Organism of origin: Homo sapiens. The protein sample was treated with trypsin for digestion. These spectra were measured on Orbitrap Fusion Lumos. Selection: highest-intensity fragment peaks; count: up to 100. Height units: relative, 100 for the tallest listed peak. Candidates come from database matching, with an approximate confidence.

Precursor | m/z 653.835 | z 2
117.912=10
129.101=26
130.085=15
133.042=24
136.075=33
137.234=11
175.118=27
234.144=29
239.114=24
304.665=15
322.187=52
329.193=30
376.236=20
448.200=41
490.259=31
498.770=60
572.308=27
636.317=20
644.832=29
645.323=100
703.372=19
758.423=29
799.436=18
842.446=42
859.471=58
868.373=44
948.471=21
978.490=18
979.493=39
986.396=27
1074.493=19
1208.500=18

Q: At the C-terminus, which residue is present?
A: Residue: arginine (R).

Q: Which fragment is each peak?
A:
175.118,y1 +R
329.193,y3 +PG
758.423,y7
859.471,y8 +T
498.770,y9²⁺ +H
572.308,y10²⁺ +F
448.200,b3 +YFH
978.490,b8
842.446,y8-NH3
979.493,y9-NH3
490.259,y9-NH3²⁺
644.832,prec-H2O²⁺
645.323,prec-NH3²⁺
239.114,internal HT
136.075,Imm-Y

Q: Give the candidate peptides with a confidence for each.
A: {"YFHTSVSRPGR": 0.99}

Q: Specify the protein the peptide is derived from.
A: HLA class I histocompatibility antigen, alpha chain E (HLA-E, P13747), residues 28 to 38.

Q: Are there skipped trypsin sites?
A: None were missed.